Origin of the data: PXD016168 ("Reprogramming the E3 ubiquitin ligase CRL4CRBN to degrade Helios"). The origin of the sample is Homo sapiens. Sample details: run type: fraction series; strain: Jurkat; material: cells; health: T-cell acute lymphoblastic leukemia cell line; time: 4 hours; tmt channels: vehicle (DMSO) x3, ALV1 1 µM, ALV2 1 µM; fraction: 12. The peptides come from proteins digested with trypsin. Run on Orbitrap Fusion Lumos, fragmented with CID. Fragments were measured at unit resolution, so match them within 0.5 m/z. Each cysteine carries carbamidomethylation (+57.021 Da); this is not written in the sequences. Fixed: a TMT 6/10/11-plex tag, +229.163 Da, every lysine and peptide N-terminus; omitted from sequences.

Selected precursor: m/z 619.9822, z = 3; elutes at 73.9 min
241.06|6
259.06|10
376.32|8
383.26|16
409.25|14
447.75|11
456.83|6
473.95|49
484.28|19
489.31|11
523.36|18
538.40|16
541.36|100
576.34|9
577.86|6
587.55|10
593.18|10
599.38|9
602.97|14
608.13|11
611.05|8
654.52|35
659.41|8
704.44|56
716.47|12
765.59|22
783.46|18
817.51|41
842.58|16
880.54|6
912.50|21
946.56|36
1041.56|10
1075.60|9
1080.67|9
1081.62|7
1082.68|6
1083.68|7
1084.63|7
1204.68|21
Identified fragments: 383.26 is y3 +AHR, 484.28 is y4 +T, 541.36 is y5 +G, 654.52 is y6 +L, 783.46 is y7 +E, 912.50 is y8 +E, 456.83 is y8 2+, 1041.56 is y9 +E, 577.86 is y10 2+ +L, 489.31 is b2 +QM, 576.34 is b3 +S, 704.44 is b4 +Q, 817.51 is b5 +L, 409.25 is b5 2+, 946.56 is b6 +E, 473.95 is b6 2+, 1075.60 is b7 +E, 538.40 is b7 2+, 1204.68 is b8 +E, 602.97 is b8 2+, 659.41 is b9 2+ +L, 842.58 is b13 2+, 523.36 is y5-H2O, 447.75 is y8-H2O 2+
Leading candidate: QMSQLEEELGTAHR
Confidence: 99%
Modifications: only the fixed ones; Calculated mass: 1856.9254 Da; Intensity explained: 79%; Source protein: Liprin-alpha-3 (PPFIA3, O75145); Position in protein: 262-275; Species: Homo sapiens; Measured neutral mass: 1856.925 Da; Stretches of unproven order: Q1-M2, A12-H13